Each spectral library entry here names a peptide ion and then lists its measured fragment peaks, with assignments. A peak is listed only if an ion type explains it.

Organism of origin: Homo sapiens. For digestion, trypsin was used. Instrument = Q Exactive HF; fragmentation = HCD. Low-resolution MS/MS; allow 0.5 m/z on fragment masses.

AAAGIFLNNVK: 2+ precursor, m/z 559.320
Mz 129.1 Int 0.42 "y1-H2O"; Mz 143.1 Int 0.61 "b2"; Mz 147.2 Int 0.26 "y1"; Mz 214.2 Int 0.25 "b3"; Mz 243.1 Int 0.22 "a4"; Mz 271.2 Int 0.44 "b4"; Mz 342.2 Int 0.20 "y3-H2O"; Mz 360.2 Int 0.21 "y3";
Mz 457.2 Int 0.21 "y4-NH3"; Mz 474.3 Int 0.40 "y4"; Mz 550.2 Int 0.44 "precursor-H2O++"; Mz 587.4 Int 0.38 "y5"; Mz 734.4 Int 1.00 "y6"; Mz 904.6 Int 0.33 "y8"; Mz 975.5 Int 0.23 "y9"
Match probability: 95%